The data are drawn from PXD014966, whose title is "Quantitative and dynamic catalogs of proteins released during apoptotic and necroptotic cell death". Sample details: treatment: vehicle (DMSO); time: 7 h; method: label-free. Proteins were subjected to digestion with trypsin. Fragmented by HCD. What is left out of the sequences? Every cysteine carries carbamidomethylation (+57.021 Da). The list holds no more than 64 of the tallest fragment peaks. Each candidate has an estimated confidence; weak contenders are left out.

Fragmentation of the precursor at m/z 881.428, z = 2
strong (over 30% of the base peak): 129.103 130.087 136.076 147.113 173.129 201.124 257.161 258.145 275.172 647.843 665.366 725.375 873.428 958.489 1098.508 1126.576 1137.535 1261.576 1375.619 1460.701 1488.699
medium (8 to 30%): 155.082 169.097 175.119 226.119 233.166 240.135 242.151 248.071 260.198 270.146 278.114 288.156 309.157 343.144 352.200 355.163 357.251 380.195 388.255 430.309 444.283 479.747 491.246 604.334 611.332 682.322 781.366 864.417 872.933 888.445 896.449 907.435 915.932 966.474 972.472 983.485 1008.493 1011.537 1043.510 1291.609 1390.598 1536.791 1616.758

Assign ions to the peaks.
- 129.103: y1-H2O
- 130.087: y1-NH3
- 147.113: y1
- 173.129: a2
- 201.124: b2
- 260.198: y2
- 270.146: b3-H2O
- 288.156: b3
- 357.251: y3
- 444.283: y4
- 781.366: y13²⁺
- 888.445: y7
- 1261.576: y10
- 1375.619: y11

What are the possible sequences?
1) SISVNNCVCHFSPLK (prob. 99%)